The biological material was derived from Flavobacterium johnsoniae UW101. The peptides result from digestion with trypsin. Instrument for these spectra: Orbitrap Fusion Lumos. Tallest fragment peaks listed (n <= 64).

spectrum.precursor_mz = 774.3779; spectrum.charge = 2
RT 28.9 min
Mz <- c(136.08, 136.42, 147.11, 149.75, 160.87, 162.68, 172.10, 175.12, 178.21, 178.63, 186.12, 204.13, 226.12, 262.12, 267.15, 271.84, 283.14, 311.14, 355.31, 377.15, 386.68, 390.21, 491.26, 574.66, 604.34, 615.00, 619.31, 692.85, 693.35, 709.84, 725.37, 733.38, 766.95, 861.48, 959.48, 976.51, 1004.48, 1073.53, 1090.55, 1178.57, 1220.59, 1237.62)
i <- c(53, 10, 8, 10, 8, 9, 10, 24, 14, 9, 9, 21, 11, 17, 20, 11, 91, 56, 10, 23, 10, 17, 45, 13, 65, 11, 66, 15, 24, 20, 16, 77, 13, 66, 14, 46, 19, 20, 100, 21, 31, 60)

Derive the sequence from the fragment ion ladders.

At charge 2+, a precursor m/z of 774.3779 gives a neutral mass of 1546.741 Da.

Beginning at water plus a proton (19.018), read the y ions from the C-terminus:
y1 175.12: +156.10 = R
y3 390.21: +215.09 = a gap that fits N + T, or Q + S (order open)
y4 491.26: +101.05 = T
y5 604.34: +113.08 = L/I
y6 733.38: +129.04 = E
y7 861.48: +128.10 = K
y8 976.51: +115.03 = D
y9 1090.55: +114.04 = N
y10 1237.62: +147.07 = F
Interval from the last y ion to the full peptide (MH+): 310.13 = a gap that fits F + Y (order open)

What the steps support is (310.13 Da)FNDKELT(215.09 Da)R; they leave the rest open. Each L may be isoleucine.

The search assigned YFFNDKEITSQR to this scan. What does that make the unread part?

310.13 Da is YF, whose residues add up to 310.132.
215.09 Da is SQ, whose residues add up to 215.091.
Its calculated mass is 1546.742 Da, and the precursor gives 1546.741.

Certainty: firm
Assigned peaks: 136.08 [imm Y], 175.12 [y1], 262.12 [internal FN], 283.14 [a2], 311.14 [b2], 377.15 [internal FND], 390.21 [y3], 491.26 [y4], 604.34 [y5], 619.31 [y10²⁺], 692.85 [y11²⁺], 693.35 [y11²⁺ M+1], 733.38 [y6], 861.48 [y7], 959.48 [y8-NH3], 976.51 [y8], 1073.53 [y9-NH3], 1090.55 [y9], 1220.59 [y10-NH3], 1237.62 [y10]